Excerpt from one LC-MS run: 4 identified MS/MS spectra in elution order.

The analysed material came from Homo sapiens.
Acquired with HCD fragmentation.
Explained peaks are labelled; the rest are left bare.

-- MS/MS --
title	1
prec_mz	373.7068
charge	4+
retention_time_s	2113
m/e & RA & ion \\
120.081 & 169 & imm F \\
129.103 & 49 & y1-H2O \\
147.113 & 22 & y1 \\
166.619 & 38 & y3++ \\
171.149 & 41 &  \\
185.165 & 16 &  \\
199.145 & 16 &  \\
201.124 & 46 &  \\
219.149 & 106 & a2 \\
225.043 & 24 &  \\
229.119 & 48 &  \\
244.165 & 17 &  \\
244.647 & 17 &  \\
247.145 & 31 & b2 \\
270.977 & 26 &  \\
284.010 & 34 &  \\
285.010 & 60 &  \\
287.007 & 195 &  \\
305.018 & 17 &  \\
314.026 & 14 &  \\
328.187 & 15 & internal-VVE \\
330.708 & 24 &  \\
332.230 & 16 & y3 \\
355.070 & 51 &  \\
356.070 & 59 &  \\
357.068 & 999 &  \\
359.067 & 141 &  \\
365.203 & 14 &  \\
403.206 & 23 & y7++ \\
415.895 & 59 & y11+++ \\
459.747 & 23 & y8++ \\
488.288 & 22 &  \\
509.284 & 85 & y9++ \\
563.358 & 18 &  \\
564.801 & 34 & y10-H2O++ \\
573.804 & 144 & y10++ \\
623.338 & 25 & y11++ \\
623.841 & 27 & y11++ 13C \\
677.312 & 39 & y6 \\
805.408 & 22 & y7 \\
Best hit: FVVEVIKN(+0.98)DDGKK
Probability correct: 99%
Intensity explained: 33% | Backbone bonds with an ion: 8 of 12 | Organism: Homo sapiens | Measured neutral mass: 1490.798 Da

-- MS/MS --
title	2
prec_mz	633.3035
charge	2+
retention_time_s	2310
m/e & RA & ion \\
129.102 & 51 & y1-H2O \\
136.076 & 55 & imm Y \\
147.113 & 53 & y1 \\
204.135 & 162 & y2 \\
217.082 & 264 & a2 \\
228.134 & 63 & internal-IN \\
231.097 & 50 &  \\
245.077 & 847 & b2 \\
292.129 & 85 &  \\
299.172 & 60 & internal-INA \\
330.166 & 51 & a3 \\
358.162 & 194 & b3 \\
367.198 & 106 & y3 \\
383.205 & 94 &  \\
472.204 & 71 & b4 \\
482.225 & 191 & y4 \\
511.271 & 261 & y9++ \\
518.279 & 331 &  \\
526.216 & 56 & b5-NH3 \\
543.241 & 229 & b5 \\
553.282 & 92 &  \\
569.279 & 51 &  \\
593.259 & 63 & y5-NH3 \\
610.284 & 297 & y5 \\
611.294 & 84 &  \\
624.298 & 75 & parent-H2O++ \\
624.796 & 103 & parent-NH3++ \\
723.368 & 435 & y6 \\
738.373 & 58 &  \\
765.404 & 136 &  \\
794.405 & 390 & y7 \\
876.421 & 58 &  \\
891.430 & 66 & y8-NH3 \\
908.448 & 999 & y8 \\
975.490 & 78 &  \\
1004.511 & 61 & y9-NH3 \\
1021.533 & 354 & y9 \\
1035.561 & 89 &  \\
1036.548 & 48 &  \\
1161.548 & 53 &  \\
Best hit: DEINALQDYGK
Probability correct: 99%
Intensity explained: 81% | Backbone bonds with an ion: 9 of 10 | Organism: Homo sapiens | Measured neutral mass: 1264.592 Da

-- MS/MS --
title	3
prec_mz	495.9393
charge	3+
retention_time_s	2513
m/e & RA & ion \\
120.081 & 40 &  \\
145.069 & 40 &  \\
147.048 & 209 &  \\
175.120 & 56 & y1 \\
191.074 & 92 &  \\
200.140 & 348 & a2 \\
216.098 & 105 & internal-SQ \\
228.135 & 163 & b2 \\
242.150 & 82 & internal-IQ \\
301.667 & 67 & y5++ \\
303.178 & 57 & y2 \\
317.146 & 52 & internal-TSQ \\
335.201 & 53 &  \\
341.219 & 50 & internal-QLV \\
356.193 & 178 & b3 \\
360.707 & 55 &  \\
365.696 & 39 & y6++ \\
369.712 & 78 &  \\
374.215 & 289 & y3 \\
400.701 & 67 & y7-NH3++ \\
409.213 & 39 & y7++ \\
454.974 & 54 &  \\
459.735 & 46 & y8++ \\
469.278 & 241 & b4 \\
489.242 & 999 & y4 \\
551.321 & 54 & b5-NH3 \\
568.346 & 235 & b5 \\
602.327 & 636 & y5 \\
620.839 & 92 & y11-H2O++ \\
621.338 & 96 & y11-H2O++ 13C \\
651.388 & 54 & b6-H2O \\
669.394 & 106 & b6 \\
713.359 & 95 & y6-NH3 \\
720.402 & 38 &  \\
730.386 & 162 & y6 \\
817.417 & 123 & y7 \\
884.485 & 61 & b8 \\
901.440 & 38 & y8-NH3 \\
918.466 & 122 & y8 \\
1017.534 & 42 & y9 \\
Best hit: NIQLVTSQIDAQR
Probability correct: 99%
Intensity explained: 88% | Backbone bonds with an ion: 11 of 12 | Organism: Homo sapiens | Measured neutral mass: 1484.796 Da

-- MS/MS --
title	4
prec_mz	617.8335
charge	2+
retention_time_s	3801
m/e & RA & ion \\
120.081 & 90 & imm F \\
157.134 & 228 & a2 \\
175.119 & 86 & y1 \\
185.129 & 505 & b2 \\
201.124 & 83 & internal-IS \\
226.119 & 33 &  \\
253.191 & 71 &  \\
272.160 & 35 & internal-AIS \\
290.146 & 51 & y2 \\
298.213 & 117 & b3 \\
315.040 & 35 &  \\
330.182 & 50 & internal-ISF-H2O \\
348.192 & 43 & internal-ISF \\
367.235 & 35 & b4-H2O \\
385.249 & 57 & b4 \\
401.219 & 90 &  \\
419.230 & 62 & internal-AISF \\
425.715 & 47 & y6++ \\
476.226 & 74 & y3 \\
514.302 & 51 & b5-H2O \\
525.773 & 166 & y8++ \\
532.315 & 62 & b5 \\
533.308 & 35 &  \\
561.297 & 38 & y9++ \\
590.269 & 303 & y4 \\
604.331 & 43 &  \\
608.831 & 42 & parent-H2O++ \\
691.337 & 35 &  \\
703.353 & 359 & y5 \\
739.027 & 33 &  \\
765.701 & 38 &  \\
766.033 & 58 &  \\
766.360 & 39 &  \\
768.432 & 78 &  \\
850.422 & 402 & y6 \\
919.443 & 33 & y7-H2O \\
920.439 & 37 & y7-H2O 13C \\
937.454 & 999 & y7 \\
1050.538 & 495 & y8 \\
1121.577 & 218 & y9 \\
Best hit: IAISFLNWDR
Probability correct: 99%
Intensity explained: 89% | Backbone bonds with an ion: 9 of 9 | Organism: Homo sapiens | Measured neutral mass: 1233.652 Da